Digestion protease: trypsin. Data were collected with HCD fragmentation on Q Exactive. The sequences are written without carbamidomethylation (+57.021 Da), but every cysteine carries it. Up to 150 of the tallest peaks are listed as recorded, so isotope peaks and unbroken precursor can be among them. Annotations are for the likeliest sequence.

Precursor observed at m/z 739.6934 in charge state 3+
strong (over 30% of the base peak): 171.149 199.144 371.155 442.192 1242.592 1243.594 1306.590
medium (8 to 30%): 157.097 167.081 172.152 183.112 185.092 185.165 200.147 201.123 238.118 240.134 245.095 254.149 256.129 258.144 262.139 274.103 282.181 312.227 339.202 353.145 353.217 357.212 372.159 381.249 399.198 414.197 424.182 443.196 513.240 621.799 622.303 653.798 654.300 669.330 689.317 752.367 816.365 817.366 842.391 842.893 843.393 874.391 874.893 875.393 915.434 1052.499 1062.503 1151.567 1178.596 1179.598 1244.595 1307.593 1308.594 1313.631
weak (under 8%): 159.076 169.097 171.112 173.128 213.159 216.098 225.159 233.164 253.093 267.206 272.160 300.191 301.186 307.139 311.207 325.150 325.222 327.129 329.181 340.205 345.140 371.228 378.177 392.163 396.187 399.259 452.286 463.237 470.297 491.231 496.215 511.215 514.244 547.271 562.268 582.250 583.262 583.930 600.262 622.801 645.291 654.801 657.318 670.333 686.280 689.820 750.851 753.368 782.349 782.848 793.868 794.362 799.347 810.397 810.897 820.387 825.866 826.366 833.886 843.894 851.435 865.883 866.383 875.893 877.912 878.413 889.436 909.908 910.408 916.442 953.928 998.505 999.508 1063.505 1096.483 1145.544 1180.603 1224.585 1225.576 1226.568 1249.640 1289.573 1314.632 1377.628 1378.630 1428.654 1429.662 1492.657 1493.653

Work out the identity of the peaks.
262.139,y2 +DK
399.198,y3 +H
513.240,y4 +N
669.330,y6 +GV
816.365,y7 +M(+15.99)
915.434,y8 +V
1062.503,y9 +F
1306.590,y11 +PM(+15.99)
653.798,y11^2+
1377.628,y12 +A
689.317,y12^2+
1492.657,y13 +D
782.349,y14^2+ +A
825.866,y15^2+ +S
874.391,y16^2+ +P
909.908,y17^2+ +A
199.144,b2 +VV
312.227,b3 +I
399.259,b4 +S
470.297,b5 +A
496.215,y4-NH3
752.367,y7-CH4SO
799.347,y7-NH3
851.435,y8-CH4SO
998.505,y9-CH4SO
1145.544,y10-CH4SO
1242.592,y11-CH4SO
1289.573,y11-NH3
621.799,y11-CH4SO^2+
645.291,y11-NH3^2+
1313.631,y12-CH4SO
657.318,y12-CH4SO^2+
1428.654,y13-CH4SO
793.868,y15-CH4SO^2+
842.391,y16-CH4SO^2+
865.883,y16-NH3^2+
877.912,y17-CH4SO^2+
381.249,b4-H2O
452.286,b5-H2O
171.149,a2
238.118,internal SAP-H2O
254.149,internal ISA-H2O
256.129,internal SAP
272.160,internal ISA
274.103,internal SAD
282.181,internal VIS-H2O
300.191,internal VIS
345.140,internal SADA
371.155,internal PSAD
371.228,internal VISA
392.163,internal PM(+15.99)F
442.192,internal PSADA
491.231,internal PM(+15.99)FV
172.152,a2 isotope
200.147,b2 isotope
372.159,internal PSAD isotope
443.196,internal PSADA isotope
514.244,y4 isotope
622.303,y11-CH4SO^2+ isotope
622.801,y11-CH4SO^2+ 2nd isotope
654.300,y11^2+ isotope
654.801,y11^2+ 2nd isotope
670.333,y6 isotope
689.820,y12^2+ isotope
753.368,y7-CH4SO isotope
782.848,y14^2+ isotope
817.366,y7 isotope
826.366,y15^2+ isotope
842.893,y16-CH4SO^2+ isotope
843.393,y16-CH4SO^2+ 2nd isotope
843.894,y16-CH4SO^2+ 3rd isotope
866.383,y16-NH3^2+ isotope
874.893,y16^2+ isotope
875.393,y16^2+ 2nd isotope
875.893,y16^2+ 3rd isotope
878.413,y17-CH4SO^2+ isotope
910.408,y17^2+ isotope
916.442,y8 isotope
999.508,y9-CH4SO isotope
1063.505,y9 isotope
1243.594,y11-CH4SO isotope
1244.595,y11-CH4SO 2nd isotope
1307.593,y11 isotope
1308.594,y11 2nd isotope
1314.632,y12-CH4SO isotope
1378.630,y12 isotope
1429.662,y13-CH4SO isotope
1493.653,y13 isotope

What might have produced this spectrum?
{"VVISAPSADAPM(+15.99)FVM(+15.99)GVNHDK": "99%"}

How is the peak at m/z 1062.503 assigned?
m/z 1062.503 = y9; the last 9 residues (FVMGVNHDK), charge 1+.

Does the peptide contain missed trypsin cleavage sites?
None were missed.